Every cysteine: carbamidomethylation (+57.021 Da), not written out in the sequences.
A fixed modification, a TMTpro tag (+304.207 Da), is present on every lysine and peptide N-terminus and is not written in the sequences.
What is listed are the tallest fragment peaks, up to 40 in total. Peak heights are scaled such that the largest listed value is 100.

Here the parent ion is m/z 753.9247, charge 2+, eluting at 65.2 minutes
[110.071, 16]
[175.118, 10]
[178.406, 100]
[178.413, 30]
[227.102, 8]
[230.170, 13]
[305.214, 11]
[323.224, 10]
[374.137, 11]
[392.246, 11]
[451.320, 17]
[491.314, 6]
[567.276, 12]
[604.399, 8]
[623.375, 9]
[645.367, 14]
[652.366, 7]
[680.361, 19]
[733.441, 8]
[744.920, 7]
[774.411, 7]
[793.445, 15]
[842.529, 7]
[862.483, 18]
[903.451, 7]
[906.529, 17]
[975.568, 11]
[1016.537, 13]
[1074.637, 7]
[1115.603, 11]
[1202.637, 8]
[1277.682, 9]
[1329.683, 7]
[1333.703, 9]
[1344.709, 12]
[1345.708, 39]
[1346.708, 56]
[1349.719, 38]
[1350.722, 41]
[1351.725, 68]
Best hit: SVLEELVNSGR
Posterior probability: 99%
Modified residues: only the fixed ones | Calculated monoisotopic mass: 1505.8374 Da | Precursor error: -1.7 ppm | Explained intensity: 21% | Backbone bonds with an ion: 8 of 10 | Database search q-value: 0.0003 | From protein: E3 UFM1-protein ligase 1 (UFL1, O94874) | Taxon: Homo sapiens | Order not shown by the fragments: N8-G10
Assignments: 175.118 (y1), 305.214 (cleaved tag), 392.246 (b1), 491.314 (b2), 604.399 (b3), 645.367 (y6), 733.441 (b4), 744.920 (parent-H2O^2+), 774.411 (y7), 862.483 (b5), 903.451 (y8), 975.568 (b6), 1016.537 (y9), 1074.637 (b7), 1115.603 (y10)

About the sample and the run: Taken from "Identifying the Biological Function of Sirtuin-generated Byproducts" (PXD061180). Sample organism: Homo sapiens. The sample: strain: HCT116; material: cell lysate; extract: soluble fraction after 48-58 °C heat gradient; multiplexed treatments: water control, O-acetyl-ADP-ribose, ADP-ribose, nicotinamide, NAD, AMP (1 mM each). Peptides were generated by digestion with trypsin. Peptides were fragmented with HCD and the spectra were recorded on Orbitrap Fusion Lumos.